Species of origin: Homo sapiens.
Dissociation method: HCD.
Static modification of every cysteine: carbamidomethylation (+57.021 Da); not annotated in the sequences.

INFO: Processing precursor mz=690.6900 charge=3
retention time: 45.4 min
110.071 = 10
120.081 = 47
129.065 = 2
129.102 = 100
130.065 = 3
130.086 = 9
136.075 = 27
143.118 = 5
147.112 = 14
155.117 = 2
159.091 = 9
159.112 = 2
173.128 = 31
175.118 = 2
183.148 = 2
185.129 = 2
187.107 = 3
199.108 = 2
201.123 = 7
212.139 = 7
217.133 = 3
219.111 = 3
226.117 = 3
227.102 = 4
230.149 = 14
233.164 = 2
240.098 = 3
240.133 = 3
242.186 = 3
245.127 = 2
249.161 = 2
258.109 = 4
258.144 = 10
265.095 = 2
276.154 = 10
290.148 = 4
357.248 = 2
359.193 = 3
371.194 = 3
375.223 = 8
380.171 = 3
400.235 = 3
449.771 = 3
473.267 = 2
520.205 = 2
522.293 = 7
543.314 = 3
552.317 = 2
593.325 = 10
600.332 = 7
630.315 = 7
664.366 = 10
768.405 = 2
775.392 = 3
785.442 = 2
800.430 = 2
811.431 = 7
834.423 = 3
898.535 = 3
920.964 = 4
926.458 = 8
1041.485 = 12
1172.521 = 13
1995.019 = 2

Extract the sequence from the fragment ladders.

Given a precursor m/z of 690.6900 and a charge of 3+, the neutral mass equals 2069.048 Da.

y series, read from the C-terminus, beginning at water plus a proton (19.018):
y1 147.112: +128.094 = K
y2 276.154: +129.042 = E
y3 375.223: +99.069 = V
y4 522.293: +147.070 = F
y5 593.325: +71.032 = A
y6 664.366: +71.041 = A
y7 811.431: +147.065 = F
y8 926.458: +115.027 = D
y9 1041.485: +115.027 = D
y10 1172.521: +131.036 = M
Final y -> MH+: 897.53 = a gap, not read here

Reading the b ions from the N-terminus, with a proton (1.007) as the start:
b2 230.149: +229.142 = a gap that could be K + T
b3 359.193: +129.044 = E
b5 600.332: +241.139 = a gap that could be L/I + Q
b? 898.535: +298.203 = a gap, not read here

The steps fix [229.142]E[241.139][298.203]MDDFAAFVEK, where a mass stands for residues that they leave open.

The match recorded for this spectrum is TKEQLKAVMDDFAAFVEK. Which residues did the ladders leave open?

The gap of 229.142 is TK, calculated 229.143.
The gap of 241.139 is QL, calculated 241.143.
The gap of 298.203 is KAV, calculated 298.200.
Calculated mass 2069.050 Da; observed 2069.048 Da.

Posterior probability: 99%
Assigned peaks: 120.081 [imm F]; 129.102 [y1-H2O+]; 130.086 [y1-NH3+]; 147.112 [y1+]; 212.139 [b2-H2O+]; 219.111 [int FA]; 230.149 [b2+]; 240.098 [int EQ-H2O]; 242.186 [int LK]; 258.109 [int EQ]; 258.144 [y2-H2O+]; 276.154 [y2+]; 290.148 [int FAA]; 359.193 [b3+]; 371.194 [int EQL]; 375.223 [y3+]; 400.235 [b7++]; 449.771 [b8++]; 522.293 [y4+]; 593.325 [y5+]; 600.332 [b5+]; 630.315 [b11++]; 664.366 [y6+]; 811.431 [y7+]; 898.535 [b8+]; 920.964 [y16++]; 926.458 [y8+]; 1041.485 [y9+]; 1172.521 [y10+]